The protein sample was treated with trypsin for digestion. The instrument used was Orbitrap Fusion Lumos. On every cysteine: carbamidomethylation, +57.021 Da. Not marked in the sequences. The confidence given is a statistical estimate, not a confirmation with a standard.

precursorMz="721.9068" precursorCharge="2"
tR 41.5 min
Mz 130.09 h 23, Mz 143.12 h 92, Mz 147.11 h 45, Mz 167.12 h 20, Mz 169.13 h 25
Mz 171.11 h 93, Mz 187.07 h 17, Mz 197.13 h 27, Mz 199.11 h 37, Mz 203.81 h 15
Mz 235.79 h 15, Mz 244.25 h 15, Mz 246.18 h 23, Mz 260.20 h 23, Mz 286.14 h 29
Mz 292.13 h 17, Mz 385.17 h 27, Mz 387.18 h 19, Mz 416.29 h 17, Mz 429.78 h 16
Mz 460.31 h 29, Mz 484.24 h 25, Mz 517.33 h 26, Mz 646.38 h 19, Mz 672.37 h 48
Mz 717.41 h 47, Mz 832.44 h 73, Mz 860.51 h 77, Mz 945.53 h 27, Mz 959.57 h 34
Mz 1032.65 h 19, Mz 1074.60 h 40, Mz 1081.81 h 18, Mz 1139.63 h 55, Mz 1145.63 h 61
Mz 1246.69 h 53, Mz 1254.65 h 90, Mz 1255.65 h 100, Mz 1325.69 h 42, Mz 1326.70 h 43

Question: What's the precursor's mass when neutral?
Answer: Neutral mass: 1441.799 Da; formula: (m/z − 1.00728) × 2.

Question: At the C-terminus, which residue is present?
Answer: Lysine (K).

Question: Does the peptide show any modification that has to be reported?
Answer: Nope.

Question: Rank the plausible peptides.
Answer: VPTADVSVVDLTVK, 99%

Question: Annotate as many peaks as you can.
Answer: 147.11 y1; 246.18 y2; 460.31 y4; 860.51 y8; 959.57 y9; 1074.60 y10; 1145.63 y11; 1246.69 y12; 672.37 y13^2; 197.13 b2; 484.24 b5; 130.09 y1-17; 1326.70 y13-17; 169.13 a2; 286.14 internal ADV; 385.17 internal PTAD

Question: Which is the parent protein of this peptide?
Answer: Glyceraldehyde-3-phosphate dehydrogenase (Fjoh_4590, A5FB24), residues 234 to 247.

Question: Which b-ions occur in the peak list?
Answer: b2 and b5.

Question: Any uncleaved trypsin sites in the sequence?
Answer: It has none.

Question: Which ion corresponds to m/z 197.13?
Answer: m/z 197.13 is due to b2, that is, the first 2 residues (VP), charge 1+.